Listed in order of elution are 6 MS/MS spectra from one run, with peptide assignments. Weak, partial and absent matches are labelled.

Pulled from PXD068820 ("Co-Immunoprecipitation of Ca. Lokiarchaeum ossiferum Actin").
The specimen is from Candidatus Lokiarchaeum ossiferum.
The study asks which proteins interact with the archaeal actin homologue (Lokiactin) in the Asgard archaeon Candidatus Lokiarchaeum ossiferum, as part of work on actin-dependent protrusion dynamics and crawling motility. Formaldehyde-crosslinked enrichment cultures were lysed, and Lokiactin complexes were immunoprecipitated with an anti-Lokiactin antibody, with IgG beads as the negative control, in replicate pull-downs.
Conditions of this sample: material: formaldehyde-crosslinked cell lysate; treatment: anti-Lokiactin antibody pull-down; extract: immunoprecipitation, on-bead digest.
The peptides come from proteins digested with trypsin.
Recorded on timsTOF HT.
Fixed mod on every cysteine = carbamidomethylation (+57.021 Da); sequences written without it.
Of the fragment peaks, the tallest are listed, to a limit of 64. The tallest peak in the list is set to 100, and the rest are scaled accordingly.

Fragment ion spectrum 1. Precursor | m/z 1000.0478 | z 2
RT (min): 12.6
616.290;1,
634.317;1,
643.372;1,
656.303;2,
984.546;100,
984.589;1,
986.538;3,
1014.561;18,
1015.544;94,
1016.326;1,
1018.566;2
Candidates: unknown

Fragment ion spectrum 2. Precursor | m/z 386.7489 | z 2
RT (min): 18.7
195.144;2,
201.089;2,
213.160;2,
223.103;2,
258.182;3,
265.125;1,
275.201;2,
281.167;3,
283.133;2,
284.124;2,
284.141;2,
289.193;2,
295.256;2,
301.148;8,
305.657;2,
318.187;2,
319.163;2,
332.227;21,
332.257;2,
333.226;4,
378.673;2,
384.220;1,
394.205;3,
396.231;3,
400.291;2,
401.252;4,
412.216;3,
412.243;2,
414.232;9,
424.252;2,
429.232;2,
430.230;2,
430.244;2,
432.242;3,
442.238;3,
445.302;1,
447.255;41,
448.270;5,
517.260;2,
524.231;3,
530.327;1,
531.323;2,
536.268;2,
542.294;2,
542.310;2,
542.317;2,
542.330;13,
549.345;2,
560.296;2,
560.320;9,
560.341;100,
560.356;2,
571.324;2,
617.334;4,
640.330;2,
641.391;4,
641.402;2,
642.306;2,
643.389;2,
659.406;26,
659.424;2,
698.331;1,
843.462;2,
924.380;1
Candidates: {"IVLDKGK": "60%"}
Labelled peaks: [(332.227, "y3"), (447.255, "y4"), (560.341, "y5"), (659.406, "y6"), (213.160, "b2"), (430.230, "y4-NH3"), (542.330, "y5-H2O"), (641.402, "y6-H2O"), (301.148, "int. DKG"), (414.232, "int. LDKG")]

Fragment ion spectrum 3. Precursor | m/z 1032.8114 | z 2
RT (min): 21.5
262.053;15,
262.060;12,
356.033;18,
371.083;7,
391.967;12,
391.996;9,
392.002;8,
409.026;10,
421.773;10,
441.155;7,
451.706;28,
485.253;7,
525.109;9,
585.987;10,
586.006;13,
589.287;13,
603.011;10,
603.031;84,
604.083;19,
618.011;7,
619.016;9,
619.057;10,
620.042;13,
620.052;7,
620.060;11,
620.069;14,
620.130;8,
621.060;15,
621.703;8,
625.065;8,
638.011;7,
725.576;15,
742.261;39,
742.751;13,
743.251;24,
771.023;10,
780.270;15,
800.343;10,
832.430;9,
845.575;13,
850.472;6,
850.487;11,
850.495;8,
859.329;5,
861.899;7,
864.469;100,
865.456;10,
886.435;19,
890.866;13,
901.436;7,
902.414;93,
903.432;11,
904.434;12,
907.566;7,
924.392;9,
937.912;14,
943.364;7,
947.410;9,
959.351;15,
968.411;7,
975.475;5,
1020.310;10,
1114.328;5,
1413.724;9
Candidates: no confident match

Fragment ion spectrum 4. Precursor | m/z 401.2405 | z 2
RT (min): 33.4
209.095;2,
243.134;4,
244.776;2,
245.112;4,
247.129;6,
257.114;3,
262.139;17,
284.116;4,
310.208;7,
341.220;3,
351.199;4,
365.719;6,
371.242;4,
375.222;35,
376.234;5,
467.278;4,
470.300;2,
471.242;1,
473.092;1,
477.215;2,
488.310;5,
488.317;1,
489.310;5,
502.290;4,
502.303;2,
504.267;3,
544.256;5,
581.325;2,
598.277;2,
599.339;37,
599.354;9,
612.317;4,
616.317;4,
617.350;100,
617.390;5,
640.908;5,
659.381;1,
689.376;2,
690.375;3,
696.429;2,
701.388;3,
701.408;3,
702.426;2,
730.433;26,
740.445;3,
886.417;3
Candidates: {"AIEILDK": "90%"}
Theoretical neutral mass: 800.4644 Da | Precursor mass error: +2.6 ppm
Labelled peaks: [(262.139, "y2"), (375.222, "y3"), (488.310, "y4"), (617.350, "y5"), (730.433, "y6"), (365.719, "y6 2+"), (245.112, "y2-NH3"), (470.300, "y4-H2O"), (599.339, "y5-H2O"), (243.134, "int. IE"), (471.242, "int. EILD")]

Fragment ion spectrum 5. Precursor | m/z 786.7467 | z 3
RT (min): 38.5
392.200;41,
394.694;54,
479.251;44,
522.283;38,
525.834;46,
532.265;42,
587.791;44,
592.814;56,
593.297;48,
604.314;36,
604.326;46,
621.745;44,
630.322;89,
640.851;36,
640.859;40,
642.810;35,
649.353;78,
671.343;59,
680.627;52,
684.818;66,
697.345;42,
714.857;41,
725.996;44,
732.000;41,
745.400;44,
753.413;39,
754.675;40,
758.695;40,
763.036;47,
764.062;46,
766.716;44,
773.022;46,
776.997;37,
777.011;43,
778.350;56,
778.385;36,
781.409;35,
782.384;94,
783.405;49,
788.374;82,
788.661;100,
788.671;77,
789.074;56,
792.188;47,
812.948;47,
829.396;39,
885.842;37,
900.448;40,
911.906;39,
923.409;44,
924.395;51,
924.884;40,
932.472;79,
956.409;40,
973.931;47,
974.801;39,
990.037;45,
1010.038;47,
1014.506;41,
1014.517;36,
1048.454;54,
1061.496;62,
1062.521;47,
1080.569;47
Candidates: {"KVSQIEGSQINLEEAQEQVTK": "45%"}
Labelled peaks: [(604.326, "y5"), (932.472, "y8"), (1061.496, "y9"), (587.791, "y10 2+"), (479.251, "b9 2+"), (592.814, "b11 2+"), (649.353, "b12 2+"), (778.385, "b14 2+"), (640.851, "b12-NH3 2+")]

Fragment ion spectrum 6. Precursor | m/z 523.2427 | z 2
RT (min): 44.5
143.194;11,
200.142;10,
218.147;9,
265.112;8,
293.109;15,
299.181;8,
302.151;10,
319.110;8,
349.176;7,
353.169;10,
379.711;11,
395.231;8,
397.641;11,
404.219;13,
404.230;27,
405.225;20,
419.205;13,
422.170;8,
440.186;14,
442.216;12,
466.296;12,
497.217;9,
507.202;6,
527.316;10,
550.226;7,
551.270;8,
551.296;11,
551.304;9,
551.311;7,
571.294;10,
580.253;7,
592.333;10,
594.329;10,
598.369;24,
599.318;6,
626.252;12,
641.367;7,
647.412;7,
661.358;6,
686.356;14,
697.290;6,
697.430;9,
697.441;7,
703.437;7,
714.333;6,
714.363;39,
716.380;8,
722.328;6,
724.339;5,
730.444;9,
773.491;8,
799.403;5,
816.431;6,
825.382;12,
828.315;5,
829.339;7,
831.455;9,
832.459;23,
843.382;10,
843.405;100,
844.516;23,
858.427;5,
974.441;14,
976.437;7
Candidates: {"AMEYFWAK": "98%"}
Theoretical neutral mass: 1044.4739 Da | Precursor mass error: -2.9 ppm
Labelled peaks: [(218.147, "y2"), (404.230, "y3"), (551.296, "y4"), (714.363, "y5"), (843.405, "y6"), (974.441, "y7"), (349.176, "y5-NH3 2+"), (825.382, "y6-H2O"), (497.217, "int. YFW")]